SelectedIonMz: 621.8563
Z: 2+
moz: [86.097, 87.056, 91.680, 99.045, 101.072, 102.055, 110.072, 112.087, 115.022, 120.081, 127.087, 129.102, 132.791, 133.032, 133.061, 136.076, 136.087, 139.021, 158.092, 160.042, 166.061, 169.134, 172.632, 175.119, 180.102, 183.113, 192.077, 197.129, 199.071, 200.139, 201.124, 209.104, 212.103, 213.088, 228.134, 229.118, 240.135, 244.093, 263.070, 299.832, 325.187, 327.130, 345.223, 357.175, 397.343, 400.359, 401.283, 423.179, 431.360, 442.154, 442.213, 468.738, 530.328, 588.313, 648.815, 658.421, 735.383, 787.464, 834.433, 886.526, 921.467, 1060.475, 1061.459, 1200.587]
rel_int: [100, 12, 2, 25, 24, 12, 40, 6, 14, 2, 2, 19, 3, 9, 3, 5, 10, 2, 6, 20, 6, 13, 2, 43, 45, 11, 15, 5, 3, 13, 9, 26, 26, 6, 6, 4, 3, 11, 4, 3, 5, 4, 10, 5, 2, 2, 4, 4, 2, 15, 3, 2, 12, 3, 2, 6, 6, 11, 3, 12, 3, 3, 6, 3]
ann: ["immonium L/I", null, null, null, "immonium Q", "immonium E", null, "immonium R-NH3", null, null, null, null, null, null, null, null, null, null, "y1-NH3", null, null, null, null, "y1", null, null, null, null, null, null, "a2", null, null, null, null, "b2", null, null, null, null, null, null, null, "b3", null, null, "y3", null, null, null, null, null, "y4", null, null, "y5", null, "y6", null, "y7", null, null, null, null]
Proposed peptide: LDQVEKELLR [0.99]
Molecular formula: C54H95N15O18 | Precursor error: +0.1 ppm | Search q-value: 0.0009 | Taxon: Mus musculus

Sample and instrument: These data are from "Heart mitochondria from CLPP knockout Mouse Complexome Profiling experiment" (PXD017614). The sample material stems from Mus musculus. Recorded for this sample: material: heart mitochondria; extract: digitonin, BN-PAGE gel slices. The protease used was trypsin. Tandem mass spectra were obtained on Q Exactive. Fragment m/z values are singly charged equivalents where a charge could be assigned, and as recorded otherwise.